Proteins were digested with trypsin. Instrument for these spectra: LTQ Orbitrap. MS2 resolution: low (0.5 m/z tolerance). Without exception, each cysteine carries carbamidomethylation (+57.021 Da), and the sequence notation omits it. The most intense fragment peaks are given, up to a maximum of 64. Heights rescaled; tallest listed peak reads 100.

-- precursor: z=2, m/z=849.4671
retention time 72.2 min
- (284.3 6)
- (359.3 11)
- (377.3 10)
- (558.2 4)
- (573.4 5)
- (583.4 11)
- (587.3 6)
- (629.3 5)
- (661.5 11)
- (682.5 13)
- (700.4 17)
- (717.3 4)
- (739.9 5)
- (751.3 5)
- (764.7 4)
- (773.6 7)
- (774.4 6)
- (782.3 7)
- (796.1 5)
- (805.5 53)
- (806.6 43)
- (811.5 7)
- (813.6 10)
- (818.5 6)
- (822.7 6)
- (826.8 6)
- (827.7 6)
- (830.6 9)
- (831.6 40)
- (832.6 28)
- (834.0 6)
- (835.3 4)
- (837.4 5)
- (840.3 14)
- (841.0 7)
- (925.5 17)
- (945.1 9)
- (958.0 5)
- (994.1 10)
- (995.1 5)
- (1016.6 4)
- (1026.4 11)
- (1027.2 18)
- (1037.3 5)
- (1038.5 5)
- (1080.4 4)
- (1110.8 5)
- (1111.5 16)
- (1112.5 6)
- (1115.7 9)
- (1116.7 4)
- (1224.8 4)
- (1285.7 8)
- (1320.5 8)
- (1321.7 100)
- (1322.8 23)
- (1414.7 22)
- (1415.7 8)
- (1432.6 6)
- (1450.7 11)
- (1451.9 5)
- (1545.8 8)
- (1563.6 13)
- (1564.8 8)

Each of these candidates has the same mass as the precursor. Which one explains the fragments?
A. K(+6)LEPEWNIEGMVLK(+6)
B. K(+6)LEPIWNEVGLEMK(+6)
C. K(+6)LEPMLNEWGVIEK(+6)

Choice B (K(+6)LEPIWNEVGLEMK(+6)). b and y ions matched to peaks: 14 for A, 21 for B and 10 for C.

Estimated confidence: 99%
Ion assignments:
| m/z | ion |
|---|---|
| 284.3 | y2 |
| 359.3 | b3-18 |
| 377.3 | b3 |
| 583.4 | y5 |
| 661.5 | y11^2 |
| 682.5 | y6 |
| 811.5 | y7 |
| 840.3 | prec-18^2 |
| 925.5 | y8 |
| 1016.6 | b8 |
| 1111.5 | y9 |
| 1112.5 | y9 iso1 |
| 1115.7 | b9 |
| 1116.7 | b9 iso1 |
| 1224.8 | y10 |
| 1285.7 | b11 |
| 1321.7 | y11 |
| 1322.8 | y11 iso1 |
| 1414.7 | b12 |
| 1415.7 | b12 iso1 |
| 1432.6 | y12-18 |
| 1450.7 | y12 |
| 1451.9 | y12 iso1 |
| 1563.6 | y13 |
| 1564.8 | y13 iso1 |